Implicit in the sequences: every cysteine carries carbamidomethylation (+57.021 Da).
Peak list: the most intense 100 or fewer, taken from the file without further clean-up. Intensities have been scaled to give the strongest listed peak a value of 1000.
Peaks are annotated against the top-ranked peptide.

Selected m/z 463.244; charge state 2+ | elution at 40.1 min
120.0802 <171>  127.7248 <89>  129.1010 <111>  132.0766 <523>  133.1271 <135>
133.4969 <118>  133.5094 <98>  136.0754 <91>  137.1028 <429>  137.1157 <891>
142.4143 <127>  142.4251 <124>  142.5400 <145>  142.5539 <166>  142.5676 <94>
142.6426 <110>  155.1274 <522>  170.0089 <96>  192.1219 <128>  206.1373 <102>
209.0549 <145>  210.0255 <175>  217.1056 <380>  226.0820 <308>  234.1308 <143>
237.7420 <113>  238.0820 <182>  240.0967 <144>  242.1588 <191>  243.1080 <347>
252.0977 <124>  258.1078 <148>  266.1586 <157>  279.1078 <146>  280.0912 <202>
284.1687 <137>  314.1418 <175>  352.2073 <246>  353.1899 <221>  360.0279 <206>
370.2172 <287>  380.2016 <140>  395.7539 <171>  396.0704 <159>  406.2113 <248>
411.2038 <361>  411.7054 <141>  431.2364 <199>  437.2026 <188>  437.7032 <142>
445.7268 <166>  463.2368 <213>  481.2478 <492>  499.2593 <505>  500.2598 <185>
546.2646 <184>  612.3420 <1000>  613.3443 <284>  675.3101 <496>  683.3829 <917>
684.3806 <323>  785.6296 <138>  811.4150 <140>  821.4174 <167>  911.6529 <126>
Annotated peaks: 155.1274: y1, 242.1588: y2, 370.2172: y3, 499.2593: y4, 612.3420: y5, 683.3829: y6, 243.1080: b2, 314.1418: b3, 137.1157: y1-H2O, 352.2073: y3-H2O, 353.1899: y3-NH3, 481.2478: y4-H2O, 226.0820: b2-NH3, 500.2598: y4 13C, 613.3443: y5 13C, 684.3806: y6 13C
First choice: NQALEQSK(+8) (0.99)
Modifications: a heavy SILAC label on K8; Elemental formula: C31[13C]6H64N10[15N]2O15; Theoretical neutral mass: 924.4756 Da; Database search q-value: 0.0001

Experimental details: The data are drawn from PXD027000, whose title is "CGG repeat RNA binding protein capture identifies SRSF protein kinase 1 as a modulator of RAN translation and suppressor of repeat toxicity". The sample was prepared from Homo sapiens. The sample: strain: HEK293T; material: cells; extract: FLAG pull-down of PP7-tagged RNA. Enzyme used for proteolysis: trypsin. Spectra were recorded on Orbitrap Fusion using HCD fragmentation.